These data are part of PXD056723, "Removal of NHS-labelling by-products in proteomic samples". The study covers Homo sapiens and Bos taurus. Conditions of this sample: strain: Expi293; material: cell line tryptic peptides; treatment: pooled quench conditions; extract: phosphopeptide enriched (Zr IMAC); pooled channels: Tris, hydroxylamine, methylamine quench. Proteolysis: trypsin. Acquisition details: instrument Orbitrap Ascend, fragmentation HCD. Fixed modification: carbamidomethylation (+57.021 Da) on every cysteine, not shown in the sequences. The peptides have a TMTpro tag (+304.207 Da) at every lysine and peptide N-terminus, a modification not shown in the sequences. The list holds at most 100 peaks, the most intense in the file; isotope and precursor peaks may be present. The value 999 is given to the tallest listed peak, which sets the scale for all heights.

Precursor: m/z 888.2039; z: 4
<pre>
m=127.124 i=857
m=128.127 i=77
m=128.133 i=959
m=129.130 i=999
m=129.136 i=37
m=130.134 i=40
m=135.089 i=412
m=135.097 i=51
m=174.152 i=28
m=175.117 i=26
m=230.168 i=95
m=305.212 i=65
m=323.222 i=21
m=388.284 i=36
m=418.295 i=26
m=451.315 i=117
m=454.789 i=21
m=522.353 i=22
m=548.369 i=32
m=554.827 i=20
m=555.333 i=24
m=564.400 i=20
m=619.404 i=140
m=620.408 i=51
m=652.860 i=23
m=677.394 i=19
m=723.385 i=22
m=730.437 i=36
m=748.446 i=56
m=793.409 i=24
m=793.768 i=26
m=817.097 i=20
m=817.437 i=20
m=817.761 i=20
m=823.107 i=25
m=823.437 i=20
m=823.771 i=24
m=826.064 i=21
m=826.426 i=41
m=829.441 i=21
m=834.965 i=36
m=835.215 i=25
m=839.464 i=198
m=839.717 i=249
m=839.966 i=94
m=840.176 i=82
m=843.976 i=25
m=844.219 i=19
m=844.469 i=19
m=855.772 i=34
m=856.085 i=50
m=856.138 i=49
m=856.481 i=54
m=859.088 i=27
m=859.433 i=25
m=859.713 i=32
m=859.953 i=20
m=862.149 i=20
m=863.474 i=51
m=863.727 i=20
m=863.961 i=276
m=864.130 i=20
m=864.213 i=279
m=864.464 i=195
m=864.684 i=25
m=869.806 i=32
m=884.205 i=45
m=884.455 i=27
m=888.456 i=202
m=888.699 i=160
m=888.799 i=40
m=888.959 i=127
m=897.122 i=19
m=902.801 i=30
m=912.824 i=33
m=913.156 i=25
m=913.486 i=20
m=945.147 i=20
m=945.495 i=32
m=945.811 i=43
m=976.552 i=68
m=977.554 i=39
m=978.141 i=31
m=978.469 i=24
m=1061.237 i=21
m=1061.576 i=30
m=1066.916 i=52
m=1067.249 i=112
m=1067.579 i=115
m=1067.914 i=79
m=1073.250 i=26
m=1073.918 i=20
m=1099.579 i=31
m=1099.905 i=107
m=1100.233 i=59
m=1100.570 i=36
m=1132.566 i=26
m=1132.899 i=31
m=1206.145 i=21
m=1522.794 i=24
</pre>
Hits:
1. KGNAEGS[Phospho]S[Phospho]DEEGKLVIDEPAK, firm, 99%
Theoretical neutral mass: 3548.8159 Da | Matched intensity: 45% | From protein: Hepatoma-derived growth factor (HDGF, P51858) | Protein positions: 126-146 | Species: Homo sapiens | Neutral mass: 3548.786 Da
Labelled peaks: 129.13 [reporter ion], 128.13 [reporter ion], 127.12 [reporter ion], 619.40 [y3], 451.32 [y1], 128.13 [reporter ion], 976.55 [y6], 305.21 [intact tag], 748.45 [y4], 863.47 [y5], 620.41 [y3 M+1], 130.13 [reporter ion], 977.55 [y6 M+1], 129.14 [reporter ion], 730.44 [y4-H2O], 1132.57 [b13-H3PO4++], 555.33 [b5++ M+1], 522.35 [y2], 454.79 [b3++], 554.83 [b5++]